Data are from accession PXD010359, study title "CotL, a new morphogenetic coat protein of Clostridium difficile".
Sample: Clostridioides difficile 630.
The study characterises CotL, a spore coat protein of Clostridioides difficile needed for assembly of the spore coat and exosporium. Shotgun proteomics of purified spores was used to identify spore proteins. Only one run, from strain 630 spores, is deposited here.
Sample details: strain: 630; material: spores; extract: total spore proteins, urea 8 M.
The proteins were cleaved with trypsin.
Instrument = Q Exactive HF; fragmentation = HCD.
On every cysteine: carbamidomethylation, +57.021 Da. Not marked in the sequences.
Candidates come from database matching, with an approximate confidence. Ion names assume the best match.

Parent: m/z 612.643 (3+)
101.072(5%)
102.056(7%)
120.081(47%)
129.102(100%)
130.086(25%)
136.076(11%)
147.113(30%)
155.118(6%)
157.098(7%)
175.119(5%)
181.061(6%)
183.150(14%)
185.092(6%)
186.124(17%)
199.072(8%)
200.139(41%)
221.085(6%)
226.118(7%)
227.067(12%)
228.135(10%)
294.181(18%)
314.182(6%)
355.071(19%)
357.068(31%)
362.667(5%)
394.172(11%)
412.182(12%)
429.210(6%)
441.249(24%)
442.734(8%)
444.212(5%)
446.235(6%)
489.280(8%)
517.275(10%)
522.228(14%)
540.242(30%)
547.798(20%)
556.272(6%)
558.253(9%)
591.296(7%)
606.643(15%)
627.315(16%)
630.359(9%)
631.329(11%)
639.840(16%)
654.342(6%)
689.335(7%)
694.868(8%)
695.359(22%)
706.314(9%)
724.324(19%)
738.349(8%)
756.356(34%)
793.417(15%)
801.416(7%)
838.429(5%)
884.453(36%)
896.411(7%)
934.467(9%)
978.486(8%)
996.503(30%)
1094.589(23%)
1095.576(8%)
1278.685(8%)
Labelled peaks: y1 = 147.11; y2 = 294.18; y3 = 441.25; y4 = 556.27; y5 = 627.32; y6 = 756.36; y7 = 884.45; y7²⁺ = 442.73; y9 = 1094.59; y9²⁺ = 547.80; y11 = 1278.69; y11²⁺ = 639.84; b5 = 558.25; y1-H2O = 129.10; y1-NH3 = 130.09; y6-H2O = 738.35; y11-NH3²⁺ = 631.33; y12-H2O²⁺ = 694.87; y12-NH3²⁺ = 695.36; b2-H2O = 227.07; b4-H2O = 412.18; b5-H2O = 540.24; b7-H2O = 724.32; b7-H2O²⁺ = 362.67; b9-H2O = 934.47; b13-H2O²⁺ = 689.34; a1 = 102.06; precursor-H2O³⁺ = 606.64; int PS-CO = 157.10; int PS = 185.09; int GK = 186.12; int QP = 226.12; int GKQ = 314.18; int DGKQ = 429.21; int KEAD = 444.21; int PIKEAD = 654.34; immonium Q = 101.07; immonium F = 120.08
Best match: EDGKQPSPIKEADFFK
Est. probability: 99%
Other candidates: none found
Backbone bonds with an ion: 9 of 15; Protein: Delta-lactam-biosynthetic de-N-acteylase (CD630_14300, Q18BV2); Position in protein: 55-70; Organism: Clostridioides difficile; Order not shown by the fragments: E1-Q5, P6-S7, P8-I9